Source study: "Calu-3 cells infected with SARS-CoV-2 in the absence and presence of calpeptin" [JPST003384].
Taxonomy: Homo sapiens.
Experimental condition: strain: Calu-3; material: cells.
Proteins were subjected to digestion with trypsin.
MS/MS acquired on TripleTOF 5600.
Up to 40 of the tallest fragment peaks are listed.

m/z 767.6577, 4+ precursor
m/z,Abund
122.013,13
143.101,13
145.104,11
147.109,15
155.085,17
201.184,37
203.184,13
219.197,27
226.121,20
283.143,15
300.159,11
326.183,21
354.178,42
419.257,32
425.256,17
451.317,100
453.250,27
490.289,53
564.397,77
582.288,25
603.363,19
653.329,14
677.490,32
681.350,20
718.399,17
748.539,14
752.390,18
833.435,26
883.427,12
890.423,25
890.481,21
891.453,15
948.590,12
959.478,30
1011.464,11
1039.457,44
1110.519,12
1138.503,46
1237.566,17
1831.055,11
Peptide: (itraq8)-NAIDDGC(mmts)VVPGAGAVEVAMAEALIK(itraq8), high, 90%
Formula: C118[13C]14H223N33[15N]2O41S3
Error: +0.1 ppm
Explained intensity: 54%
Backbone bonds with an ion: 12 of 24
Protein: T-complex protein 1 subunit zeta (CCT6A, P40227)
Residues: 400-424
Neutral mass: 3066.602 Da
Residues the ladder does not order: G6-C7, P10-M19, A20-A22
Assignments: 354.178 -> internal PGAGA, 419.257 -> b1, 451.317 -> y1, 490.289 -> b2, 564.397 -> y2, 603.363 -> b3, 677.490 -> y3, 718.399 -> b4, 833.435 -> b5, 948.590 -> y6, 1039.457 -> b7, 1110.519 -> a8, 1138.503 -> b8, 1237.566 -> b9, 1831.055 -> y16